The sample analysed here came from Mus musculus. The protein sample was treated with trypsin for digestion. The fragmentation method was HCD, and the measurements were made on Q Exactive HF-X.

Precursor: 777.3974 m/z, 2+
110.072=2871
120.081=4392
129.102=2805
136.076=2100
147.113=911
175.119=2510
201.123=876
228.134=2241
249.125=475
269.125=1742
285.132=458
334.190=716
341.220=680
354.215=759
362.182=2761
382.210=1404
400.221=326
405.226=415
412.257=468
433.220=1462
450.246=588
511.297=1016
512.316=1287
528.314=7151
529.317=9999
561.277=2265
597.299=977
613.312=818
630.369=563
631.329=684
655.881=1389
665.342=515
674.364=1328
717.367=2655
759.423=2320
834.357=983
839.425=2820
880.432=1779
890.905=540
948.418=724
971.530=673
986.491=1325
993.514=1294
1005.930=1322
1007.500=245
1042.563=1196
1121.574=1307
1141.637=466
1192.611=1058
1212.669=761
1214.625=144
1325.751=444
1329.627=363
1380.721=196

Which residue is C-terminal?
R, arginine.

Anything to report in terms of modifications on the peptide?
Yes, the peptide is modified: cyclisation to pyroglutamate on the N-terminus.

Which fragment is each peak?
y1 at 175.119; y6 at 717.367; y7 at 880.432; y8 at 993.514; y9 at 1121.574; y10 at 1192.611; y11++ at 665.342; b3 at 362.182; b4 at 433.220; b5 at 561.277; b6 at 674.364; a3 at 334.190; a4 at 405.226; internal LHAQ at 450.246; Imm-H at 110.072; Imm-Y at 136.076

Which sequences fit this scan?
[-17.0265]-QLHAQLYPTWSAR (very high, 99%)
Likely co-fragmented peptide: RIIEPDDFLDDLDDEDYEEDTPKRR, 4+, precursor 778.11. Ions: b4 at 512.316; b7 at 839.425; b8 at 986.491; b11 at 1329.627